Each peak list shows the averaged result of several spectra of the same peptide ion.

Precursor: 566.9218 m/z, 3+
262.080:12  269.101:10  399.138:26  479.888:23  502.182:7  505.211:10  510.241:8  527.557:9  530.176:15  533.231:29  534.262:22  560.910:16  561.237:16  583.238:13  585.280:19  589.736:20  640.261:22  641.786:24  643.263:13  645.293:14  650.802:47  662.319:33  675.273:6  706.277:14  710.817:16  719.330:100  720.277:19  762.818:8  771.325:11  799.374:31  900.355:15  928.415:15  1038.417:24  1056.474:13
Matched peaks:
534.26	y4
662.32	y5
799.37	y6
928.42	y7
1056.47	y8
585.28	y9++
650.80	y10++
719.33	y11++
479.89	y11+++
533.23	y12+++
262.08	b2
399.14	b3
530.18	b4
643.26	b5
771.33	b6
900.36	b7
583.24	b9++
640.26	b10++
720.28	b11++
645.29	y5-NH3
641.79	y10-H2O++
710.82	y11-NH3++
502.18	a4
560.91	p-H2O+++
561.24	p-NH3+++
269.10	int HM
510.24	int HMIQ
Ranking: {"TC[Carbamidomethyl]HMIQEHQNC[Carbamidomethyl]LK": "secure"}
Bonds covered: 11 of 12

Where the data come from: The sample was sourced from Zea mays. Fragmentation was carried out by CID.